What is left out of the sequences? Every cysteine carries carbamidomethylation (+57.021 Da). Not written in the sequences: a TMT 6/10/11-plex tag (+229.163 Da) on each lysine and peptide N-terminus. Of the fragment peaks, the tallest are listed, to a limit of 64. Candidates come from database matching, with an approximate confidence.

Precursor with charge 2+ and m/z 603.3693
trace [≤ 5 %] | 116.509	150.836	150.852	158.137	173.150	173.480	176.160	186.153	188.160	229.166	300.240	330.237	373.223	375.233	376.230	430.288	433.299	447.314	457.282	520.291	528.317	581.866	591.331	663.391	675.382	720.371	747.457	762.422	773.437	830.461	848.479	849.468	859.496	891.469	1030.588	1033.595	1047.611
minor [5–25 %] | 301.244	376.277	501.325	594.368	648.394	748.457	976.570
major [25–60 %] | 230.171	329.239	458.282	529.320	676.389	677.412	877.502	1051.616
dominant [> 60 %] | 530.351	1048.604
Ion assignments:
376.277: y1 +K
433.299: y2 +G
530.351: y3 +P
748.457: y5 +AF
877.502: y6 +E
329.239: b1 +V
458.282: b2 +E
529.320: b3 +A
676.389: b4 +F
773.437: b5 +P
830.461: b6 +G
859.496: y6-H2O
301.244: a1
430.288: a2
501.325: a3
648.394: a4
594.368: prec-H2O²⁺
230.171: tag ion
Peptide: VEAFPGK
Probability: 99%
Modified residues: only the fixed ones | Theoretical neutral mass: 1204.7222 Da | Share of listed intensity explained: 67% | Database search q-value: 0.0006 | Neutral mass: 1204.724 Da

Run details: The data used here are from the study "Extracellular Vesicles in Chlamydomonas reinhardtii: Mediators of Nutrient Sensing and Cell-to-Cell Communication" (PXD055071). The sample material stems from Chlamydomonas reinhardtii. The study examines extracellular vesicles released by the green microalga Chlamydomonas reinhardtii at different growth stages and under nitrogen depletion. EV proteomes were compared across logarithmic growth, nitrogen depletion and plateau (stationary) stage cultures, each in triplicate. Protein cleavage by trypsin. Spectra were recorded on Orbitrap Fusion using HCD fragmentation.